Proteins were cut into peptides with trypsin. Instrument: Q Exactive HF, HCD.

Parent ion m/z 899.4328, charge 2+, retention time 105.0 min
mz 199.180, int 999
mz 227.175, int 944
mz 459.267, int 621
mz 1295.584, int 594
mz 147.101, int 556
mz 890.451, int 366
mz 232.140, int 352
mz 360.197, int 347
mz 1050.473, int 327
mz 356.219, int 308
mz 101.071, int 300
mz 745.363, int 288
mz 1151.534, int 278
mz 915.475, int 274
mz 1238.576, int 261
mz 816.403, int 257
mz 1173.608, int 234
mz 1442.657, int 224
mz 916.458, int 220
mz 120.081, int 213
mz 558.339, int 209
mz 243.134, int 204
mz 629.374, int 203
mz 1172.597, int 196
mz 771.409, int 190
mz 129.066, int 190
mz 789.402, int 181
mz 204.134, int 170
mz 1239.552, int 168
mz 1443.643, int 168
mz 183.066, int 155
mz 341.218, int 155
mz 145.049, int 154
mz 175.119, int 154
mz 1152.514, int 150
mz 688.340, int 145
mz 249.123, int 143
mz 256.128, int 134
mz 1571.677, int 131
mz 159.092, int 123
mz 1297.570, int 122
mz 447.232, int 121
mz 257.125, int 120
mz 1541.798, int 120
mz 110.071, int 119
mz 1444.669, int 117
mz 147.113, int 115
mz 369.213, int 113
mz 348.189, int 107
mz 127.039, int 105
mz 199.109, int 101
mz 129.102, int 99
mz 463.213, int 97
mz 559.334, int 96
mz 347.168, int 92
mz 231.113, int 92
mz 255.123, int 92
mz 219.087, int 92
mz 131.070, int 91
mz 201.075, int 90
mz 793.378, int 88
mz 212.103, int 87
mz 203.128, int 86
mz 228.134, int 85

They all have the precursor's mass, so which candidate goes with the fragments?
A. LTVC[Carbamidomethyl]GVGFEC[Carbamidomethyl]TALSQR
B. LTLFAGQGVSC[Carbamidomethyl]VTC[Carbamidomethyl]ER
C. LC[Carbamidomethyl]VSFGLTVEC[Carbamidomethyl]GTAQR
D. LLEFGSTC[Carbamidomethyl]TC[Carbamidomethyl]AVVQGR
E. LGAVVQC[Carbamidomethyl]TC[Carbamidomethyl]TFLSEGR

Answer: D, LLEFGSTC[Carbamidomethyl]TC[Carbamidomethyl]AVVQGR.

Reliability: 99%
Interpreted peaks: 101.071 immonium Q, 120.081 immonium F, 175.119 y1, 199.180 a2, 227.175 b2, 228.134 VQ internal, 232.140 y2, 243.134 LE internal, 356.219 b3, 360.197 y3, 459.267 y4, 558.339 y5, 629.374 y6, 789.402 y7, 890.451 y8, 1050.473 y9, 1151.534 y10, 1238.576 y11, 1295.584 y12, 1442.657 y13, 1571.677 y14